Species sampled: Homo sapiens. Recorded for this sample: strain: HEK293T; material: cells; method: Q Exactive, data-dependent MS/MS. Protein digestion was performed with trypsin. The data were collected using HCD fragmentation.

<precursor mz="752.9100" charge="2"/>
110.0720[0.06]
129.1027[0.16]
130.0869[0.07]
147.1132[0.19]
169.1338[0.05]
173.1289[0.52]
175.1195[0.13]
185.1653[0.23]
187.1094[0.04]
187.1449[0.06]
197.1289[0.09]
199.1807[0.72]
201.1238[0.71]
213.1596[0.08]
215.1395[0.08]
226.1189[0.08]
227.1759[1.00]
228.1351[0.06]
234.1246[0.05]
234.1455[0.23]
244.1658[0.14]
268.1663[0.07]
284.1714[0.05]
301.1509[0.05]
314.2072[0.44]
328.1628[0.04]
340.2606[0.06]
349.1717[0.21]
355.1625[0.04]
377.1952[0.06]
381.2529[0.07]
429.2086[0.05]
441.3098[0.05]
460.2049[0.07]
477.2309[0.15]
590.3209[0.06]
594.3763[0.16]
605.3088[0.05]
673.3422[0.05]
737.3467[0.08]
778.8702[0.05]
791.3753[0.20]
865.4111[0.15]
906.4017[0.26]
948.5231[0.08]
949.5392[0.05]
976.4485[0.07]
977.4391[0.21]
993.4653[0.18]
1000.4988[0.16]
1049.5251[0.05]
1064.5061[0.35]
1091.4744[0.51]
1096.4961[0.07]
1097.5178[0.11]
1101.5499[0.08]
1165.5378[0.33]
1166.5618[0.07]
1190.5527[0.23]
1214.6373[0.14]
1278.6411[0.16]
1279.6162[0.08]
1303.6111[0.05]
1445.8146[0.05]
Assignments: 129.1027 = y1-H2O, 130.0869 = y1-NH3, 147.1132 = y1, 187.1449 = int LT-CO, 197.1289 = int LT-H2O, 199.1807 = a2, 215.1395 = int LT, 227.1759 = b2, 234.1455 = y2, 301.1509 = int TAQ, 328.1628 = int AQQ, 340.2606 = b3, 349.1717 = y3, 429.2086 = int TAQQ, 441.3098 = b4, 460.2049 = y4-NH3, 477.2309 = y4, 590.3209 = y5, 737.3467 = y6, 865.4111 = y7, 976.4485 = y8-NH3, 993.4653 = y8, 1064.5061 = y9, 1101.5499 = y10-CH4SO, 1214.6373 = y11-CH4SO, 1278.6411 = y11
Proposed peptides:
  LLLTAQQM[+15.9949]LQDSK: 99%
Molecular formula: C64H113N17O22S | Calculated monoisotopic mass: 1503.7967 Da | Precursor mass error: +5.8 ppm | Share of listed intensity explained: 44% | Bond coverage: 11 of 12 | Protein's organism: Homo sapiens